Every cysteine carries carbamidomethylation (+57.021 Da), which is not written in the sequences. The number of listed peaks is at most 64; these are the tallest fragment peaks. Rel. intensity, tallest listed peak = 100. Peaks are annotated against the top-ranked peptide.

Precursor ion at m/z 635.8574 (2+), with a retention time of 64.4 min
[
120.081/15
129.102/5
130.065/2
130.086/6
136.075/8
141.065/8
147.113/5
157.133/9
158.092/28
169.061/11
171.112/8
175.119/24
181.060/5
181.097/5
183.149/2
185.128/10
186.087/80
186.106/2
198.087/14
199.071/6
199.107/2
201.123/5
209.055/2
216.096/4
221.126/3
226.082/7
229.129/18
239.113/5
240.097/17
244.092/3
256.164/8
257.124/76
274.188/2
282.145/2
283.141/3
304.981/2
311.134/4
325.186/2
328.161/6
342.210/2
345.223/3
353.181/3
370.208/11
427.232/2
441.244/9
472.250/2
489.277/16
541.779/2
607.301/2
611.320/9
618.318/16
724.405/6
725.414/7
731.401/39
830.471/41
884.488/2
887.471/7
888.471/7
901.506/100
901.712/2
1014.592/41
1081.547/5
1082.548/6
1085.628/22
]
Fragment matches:
  157.13 int(AI-CO)
  158.09 a2
  169.06 b2-NH3
  171.11 int(AV)
  175.12 y1
  185.13 int(AI)
  186.09 b2
  198.09 int(NT-H2O)
  201.12 int(TV)
  216.10 int(NT)
  226.08 int(EN-H2O)
  229.13 a3
  239.11 b3-H2O
  240.10 b3-NH3
  244.09 int(EN)
  256.16 int(AAI)
  257.12 b3
  274.19 y2
  342.21 a4
  353.18 b4-NH3
  370.21 b4
  441.24 b5
  472.25 y4-NH3
  489.28 y4
  618.32 y5
  731.40 y6
  830.47 y7
  884.49 y8-NH3
  901.51 y8
  1014.59 y9
  1085.63 y10
Ranking: {"NAAIAVLENTVR": "near certain, 99%"}
Mods: none
Calculated mass: 1269.7041 Da
Intensity explained: 80%
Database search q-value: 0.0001
Protein match: Coiled-coil domain-containing protein 92 (Ccdc92, Q8VDN4)
Location: 96-107
Precursor neutral mass: 1269.700 Da
Order taken from the database: N1-A2, N9-T10

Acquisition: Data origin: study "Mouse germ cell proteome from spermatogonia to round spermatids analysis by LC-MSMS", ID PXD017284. This one is from Mus musculus. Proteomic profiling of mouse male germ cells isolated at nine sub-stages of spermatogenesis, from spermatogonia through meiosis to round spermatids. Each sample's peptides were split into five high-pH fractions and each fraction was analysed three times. Sample details: material: male germ cells; fraction: fraction 3. The protease used was trypsin. The instrument in this experiment was Q Exactive HF; ions were fragmented by HCD.